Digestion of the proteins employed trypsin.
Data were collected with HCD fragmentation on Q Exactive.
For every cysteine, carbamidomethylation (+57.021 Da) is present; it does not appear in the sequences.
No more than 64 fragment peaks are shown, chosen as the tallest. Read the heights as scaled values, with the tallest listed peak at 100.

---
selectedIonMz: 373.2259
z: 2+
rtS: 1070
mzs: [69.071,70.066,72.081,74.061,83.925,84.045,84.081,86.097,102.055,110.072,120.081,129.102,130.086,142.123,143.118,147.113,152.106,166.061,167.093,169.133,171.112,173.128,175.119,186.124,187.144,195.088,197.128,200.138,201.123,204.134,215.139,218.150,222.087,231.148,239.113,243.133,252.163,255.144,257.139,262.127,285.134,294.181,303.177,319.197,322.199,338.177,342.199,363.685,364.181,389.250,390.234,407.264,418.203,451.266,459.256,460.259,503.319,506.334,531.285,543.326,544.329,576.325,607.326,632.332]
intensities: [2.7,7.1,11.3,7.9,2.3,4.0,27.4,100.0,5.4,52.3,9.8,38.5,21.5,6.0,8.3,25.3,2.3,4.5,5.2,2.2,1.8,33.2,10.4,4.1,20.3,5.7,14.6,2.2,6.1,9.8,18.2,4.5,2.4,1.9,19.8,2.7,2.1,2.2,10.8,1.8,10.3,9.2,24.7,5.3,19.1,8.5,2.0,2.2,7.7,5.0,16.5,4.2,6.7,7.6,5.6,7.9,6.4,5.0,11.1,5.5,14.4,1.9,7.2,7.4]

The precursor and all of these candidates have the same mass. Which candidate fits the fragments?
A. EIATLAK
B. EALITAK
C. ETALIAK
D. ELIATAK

ELIATAK, option D. How many b and y ions match? 5 for A, 3 for B, 2 for C and 7 for D.

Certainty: 98%
Peaks accounted for:
- imm(T), 74.061
- imm(E-H2O), 84.045
- imm(K-NH3), 84.081
- imm(L/I), 86.097
- a1, 102.055
- y1-H2O, 129.102
- y1-NH3, 130.086
- y1, 147.113
- y2-H2O, 200.138
- y2-NH3, 201.123
- a2, 215.139
- y2, 218.150
- b2, 243.133
- y5 2+, 252.163
- y3, 319.197
- y4, 390.234
- y5, 503.319